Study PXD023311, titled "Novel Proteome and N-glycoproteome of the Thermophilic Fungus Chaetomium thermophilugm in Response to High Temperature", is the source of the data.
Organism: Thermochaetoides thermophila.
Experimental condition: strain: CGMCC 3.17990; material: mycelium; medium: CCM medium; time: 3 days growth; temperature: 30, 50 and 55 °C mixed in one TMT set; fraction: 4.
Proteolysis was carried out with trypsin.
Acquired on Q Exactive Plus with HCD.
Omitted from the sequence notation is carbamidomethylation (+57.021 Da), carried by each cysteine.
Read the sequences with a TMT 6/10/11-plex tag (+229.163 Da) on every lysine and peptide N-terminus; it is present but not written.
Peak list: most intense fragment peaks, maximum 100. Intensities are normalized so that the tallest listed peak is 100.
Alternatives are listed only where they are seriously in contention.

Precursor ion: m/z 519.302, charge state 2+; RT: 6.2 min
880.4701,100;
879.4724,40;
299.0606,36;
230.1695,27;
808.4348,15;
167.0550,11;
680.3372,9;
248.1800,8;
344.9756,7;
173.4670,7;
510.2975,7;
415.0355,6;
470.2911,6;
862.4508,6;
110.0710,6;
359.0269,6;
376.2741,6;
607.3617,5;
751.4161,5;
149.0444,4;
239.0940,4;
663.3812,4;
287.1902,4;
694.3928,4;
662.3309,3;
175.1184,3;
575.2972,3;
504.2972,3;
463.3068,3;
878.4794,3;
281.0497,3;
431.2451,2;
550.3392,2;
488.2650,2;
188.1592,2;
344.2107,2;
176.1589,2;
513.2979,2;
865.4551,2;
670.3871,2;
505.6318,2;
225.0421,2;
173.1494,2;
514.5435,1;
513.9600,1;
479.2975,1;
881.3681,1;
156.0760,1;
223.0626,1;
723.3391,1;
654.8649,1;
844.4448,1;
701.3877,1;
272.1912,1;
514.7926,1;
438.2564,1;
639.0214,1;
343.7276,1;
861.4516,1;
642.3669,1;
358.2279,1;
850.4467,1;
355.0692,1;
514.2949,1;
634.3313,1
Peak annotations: cleaved tag (230.1695) | parent-H2O++ (510.2975) | y1+ (376.2741) | y4+ (607.3617) | y6+ (751.4161) | b1+ (287.1902) | y5+ (694.3928) | b6+ (662.3309) | b5+ (575.2972) | y2+ (463.3068) | b3+ (431.2451) | y3+ (550.3392) | b4+ (488.2650) | b2+ (344.2107) | a6+ (634.3313)
Peptide candidates:
  GGSGSSK (0.85)
Modifications: only the fixed ones
Elemental formula: C37[13C]8H78N10[15N]2O15
Monoisotopic mass: 1036.5919 Da
Matched intensity: 19%
Backbone bonds with an ion: 6 of 6
Protein match: Fructose-bisphosphate aldolase (CTHT_0050360, G0SD09)
Taxon: Chaetomium thermophilum
Precursor neutral mass: 1036.589 Da
Peptide ends: one end was not made by the enzyme
Stretches of unproven order: none